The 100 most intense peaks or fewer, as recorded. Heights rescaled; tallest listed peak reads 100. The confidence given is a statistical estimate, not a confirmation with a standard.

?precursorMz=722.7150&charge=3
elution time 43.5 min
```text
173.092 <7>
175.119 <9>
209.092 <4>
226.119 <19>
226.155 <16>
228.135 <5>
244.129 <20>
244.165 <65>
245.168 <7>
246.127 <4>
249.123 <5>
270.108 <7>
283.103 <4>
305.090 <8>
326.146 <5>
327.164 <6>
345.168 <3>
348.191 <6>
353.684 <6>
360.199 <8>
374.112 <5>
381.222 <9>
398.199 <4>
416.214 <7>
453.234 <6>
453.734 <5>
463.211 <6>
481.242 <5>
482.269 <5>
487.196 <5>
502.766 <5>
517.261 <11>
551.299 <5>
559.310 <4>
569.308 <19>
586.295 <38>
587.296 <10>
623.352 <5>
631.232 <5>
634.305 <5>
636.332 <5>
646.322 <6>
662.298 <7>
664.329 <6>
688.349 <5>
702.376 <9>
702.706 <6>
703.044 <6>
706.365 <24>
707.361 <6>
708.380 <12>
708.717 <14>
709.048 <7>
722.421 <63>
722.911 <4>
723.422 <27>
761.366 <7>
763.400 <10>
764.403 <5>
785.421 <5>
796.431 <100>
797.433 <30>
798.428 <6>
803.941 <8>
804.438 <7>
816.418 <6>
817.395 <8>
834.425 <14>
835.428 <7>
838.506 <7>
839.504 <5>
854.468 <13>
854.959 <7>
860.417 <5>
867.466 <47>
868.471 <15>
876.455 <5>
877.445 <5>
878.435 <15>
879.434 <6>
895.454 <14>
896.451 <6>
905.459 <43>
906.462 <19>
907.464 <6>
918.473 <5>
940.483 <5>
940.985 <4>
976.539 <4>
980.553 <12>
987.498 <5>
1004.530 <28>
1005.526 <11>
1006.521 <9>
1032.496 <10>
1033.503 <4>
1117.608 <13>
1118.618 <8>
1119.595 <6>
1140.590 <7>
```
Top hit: ATDKTFVDK[Carbamyl]LVAQHSTHPK (90%)
Mods: carbamylation on K9
Chemical formula: C95H152N28O30
Theoretical neutral mass: 2165.1229 Da
Intensity explained: 45%
Bond coverage: 15 of 18
From protein: Myosin motor domain-containing protein (DPMN_026642, A0A9D4RDQ0)
Position in protein: 442-460
Ions assigned: 173.092 is b2 | 226.155 is y2-H2O | 244.129 is internal DK | 244.165 is y2 | 245.168 is y2 iso1 | 249.123 is internal TF | 270.108 is b3-H2O | 326.146 is internal HST | 345.168 is y6-NH3++ | 348.191 is internal TFV | 353.684 is y6++ | 381.222 is y3 | 398.199 is b4-H2O | 416.214 is b4 | 453.234 is y8++ | 453.734 is y8++ iso1 | 482.269 is y4 | 502.766 is y9++ | 517.261 is b5 | 551.299 is y5-H2O | 559.310 is y10++ | 569.308 is y5 | 636.332 is a6 | 646.322 is b6-H2O | 664.329 is b6 | 688.349 is y6-H2O | 702.376 is y12++ | 706.365 is y6 | 763.400 is b7 | 764.403 is b7 iso1 | 816.418 is y7-H2O | 817.395 is y7-NH3 | 834.425 is y7 | 835.428 is y7 iso1 | 860.417 is b8-H2O | 878.435 is b8 | 879.434 is b8 iso1 | 905.459 is y8 | 906.462 is y8 iso1 | 907.464 is y8 iso2 | 987.498 is y9-NH3 | 1004.530 is y9 | 1005.526 is y9 iso1 | 1006.521 is y9 iso2 | 1032.496 is b9-NH3 | 1033.503 is b9-NH3 iso1 | 1117.608 is y10 | 1118.618 is y10 iso1

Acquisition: Sampled organism(s): Dreissena polymorpha. Digested with trypsin. Acquired on Q Exactive.